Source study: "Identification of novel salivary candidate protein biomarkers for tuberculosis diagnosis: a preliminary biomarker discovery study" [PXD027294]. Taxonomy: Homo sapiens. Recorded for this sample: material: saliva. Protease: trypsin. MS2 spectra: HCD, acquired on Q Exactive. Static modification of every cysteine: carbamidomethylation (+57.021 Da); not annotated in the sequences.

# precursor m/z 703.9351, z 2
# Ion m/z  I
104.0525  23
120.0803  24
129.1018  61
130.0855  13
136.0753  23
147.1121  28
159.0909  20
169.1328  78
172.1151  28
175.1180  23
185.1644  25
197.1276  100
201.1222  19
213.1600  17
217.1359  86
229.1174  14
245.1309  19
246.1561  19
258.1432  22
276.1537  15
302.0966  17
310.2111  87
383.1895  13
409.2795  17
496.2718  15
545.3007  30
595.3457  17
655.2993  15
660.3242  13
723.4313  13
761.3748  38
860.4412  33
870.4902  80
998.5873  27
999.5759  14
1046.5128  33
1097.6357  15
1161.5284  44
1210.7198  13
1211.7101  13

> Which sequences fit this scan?
PVLVKPEGVLVEK
Assignment confidence: firm

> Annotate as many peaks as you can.
147.11 = y1, 276.15 = y2, 870.49 = y8, 998.59 = y9, 197.13 = b2, 310.21 = b3, 409.28 = b4, 129.10 = y1-18, 130.09 = y1-17, 258.14 = y2-18, 169.13 = a2, 185.16 = internal VL-28, 201.12 = internal VE-28, 213.16 = internal VL, 229.12 = internal VE, 383.19 = internal PEGV, 496.27 = internal PEGVL, 595.35 = internal PEGVLV

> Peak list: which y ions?
y1, y2, y8 and y9.

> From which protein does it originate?
Alpha-2-macroglobulin-like protein 1 (A2ML1, A8K2U0), residues 900 to 912.

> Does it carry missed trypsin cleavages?
None present.